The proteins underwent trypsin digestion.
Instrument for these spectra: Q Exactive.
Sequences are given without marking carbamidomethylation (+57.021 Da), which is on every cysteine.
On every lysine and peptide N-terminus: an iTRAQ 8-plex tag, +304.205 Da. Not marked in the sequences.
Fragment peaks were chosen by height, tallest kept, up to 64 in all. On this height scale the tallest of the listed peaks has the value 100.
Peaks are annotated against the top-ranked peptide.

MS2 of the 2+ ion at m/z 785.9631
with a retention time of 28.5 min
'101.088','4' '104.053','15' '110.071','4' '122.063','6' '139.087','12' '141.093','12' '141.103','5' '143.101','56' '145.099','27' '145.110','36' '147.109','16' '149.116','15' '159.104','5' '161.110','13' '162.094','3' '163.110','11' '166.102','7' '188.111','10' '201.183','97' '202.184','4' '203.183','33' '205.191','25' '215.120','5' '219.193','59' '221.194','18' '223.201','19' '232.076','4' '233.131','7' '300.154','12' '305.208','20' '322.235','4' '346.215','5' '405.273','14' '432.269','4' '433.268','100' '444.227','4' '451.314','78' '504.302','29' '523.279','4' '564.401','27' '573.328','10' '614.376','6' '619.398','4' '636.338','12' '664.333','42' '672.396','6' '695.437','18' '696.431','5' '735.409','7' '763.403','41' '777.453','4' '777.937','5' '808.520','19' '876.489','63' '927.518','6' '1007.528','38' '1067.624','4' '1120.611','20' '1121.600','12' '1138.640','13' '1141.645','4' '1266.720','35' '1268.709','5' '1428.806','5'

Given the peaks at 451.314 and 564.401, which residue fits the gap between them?
A difference of 113.087 is observed; it matches leucine or isoleucine (L/I), residue mass 113.084.

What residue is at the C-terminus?
The residue is lysine (K).

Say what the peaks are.
  104.05 imm M
  232.08 int. AC
  305.21 cleaved tag
  405.27 a1
  433.27 b1
  444.23 int. ACVL
  451.31 y1
  504.30 b2
  564.40 y2
  636.34 a3
  664.33 b3
  695.44 y3
  735.41 a4
  763.40 b4
  777.45 precursor-NH3++
  808.52 y4
  876.49 b5
  1007.53 b6
  1067.62 y6
  1120.61 b7
  1138.64 y7

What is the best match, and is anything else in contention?
QACVLMIK
Certainty: very strong
Alternatives: -

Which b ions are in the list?
b1, b2, b3, b4, b5, b6 and b7.

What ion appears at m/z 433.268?
The peak at m/z 433.268 comes from b1, that is, the first residue (Q), charge 1+.

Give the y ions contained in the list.
y1, y2, y3, y4, y6 and y7.